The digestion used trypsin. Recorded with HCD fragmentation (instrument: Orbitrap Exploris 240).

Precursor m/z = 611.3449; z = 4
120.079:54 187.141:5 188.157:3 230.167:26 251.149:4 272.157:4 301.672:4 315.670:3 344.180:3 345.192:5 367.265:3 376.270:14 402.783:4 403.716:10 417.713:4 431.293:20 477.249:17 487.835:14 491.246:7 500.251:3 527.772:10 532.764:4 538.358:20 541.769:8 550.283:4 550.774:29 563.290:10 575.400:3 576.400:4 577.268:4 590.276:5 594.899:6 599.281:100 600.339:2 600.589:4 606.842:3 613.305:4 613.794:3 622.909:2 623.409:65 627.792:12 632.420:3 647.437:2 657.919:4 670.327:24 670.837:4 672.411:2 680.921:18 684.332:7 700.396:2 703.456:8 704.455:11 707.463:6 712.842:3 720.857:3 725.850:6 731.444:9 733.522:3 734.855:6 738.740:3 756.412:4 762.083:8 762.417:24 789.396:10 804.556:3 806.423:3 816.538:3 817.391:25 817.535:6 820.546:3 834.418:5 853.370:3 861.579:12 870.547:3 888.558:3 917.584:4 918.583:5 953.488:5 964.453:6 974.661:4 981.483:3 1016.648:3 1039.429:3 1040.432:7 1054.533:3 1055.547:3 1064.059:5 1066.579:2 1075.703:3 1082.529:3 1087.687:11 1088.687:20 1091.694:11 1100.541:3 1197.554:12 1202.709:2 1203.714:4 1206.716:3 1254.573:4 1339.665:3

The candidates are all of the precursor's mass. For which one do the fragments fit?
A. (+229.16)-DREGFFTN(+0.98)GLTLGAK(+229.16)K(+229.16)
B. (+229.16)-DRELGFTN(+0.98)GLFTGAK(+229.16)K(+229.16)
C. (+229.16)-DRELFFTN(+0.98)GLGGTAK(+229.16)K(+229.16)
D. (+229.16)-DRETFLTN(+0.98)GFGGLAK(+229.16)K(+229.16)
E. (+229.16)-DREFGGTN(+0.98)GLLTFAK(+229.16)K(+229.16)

The peptide is (+229.16)-DREGFFTN(+0.98)GLTLGAK(+229.16)K(+229.16) (A).

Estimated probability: 99%
Ion assignments: 120.08 Imm-F, 230.17 whole tag, 251.15 b2++, 272.16 int. GLT, 315.67 b3++, 344.18 b4++, 345.19 b1, 367.27 y2++, 376.27 y1, 402.78 y3++, 417.71 b5++, 431.29 y4++, 487.84 y5++, 491.25 b6++, 532.76 b7-H2O++, 538.36 y6++, 541.77 b7++, 590.28 b8-H2O++, 594.90 y7++, 599.28 b8++, 606.84 precursor-H2O++++, 613.31 b3-NH3, 623.41 y8++, 627.79 b9++, 670.33 b4-NH3, 672.41 y9-NH3++, 680.92 y9++, 684.33 b10++, 725.85 b11-H2O++, 731.44 y10++, 733.52 y2, 734.86 b11++, 804.56 y3, 806.42 a5, 817.39 b5-NH3, 834.42 b5, 861.58 y4, 953.49 a6, 964.45 b6-NH3, 974.66 y5, 981.48 b6, 1054.53 a7, 1075.70 y6, 1082.53 b7, 1197.55 b8, 1254.57 b9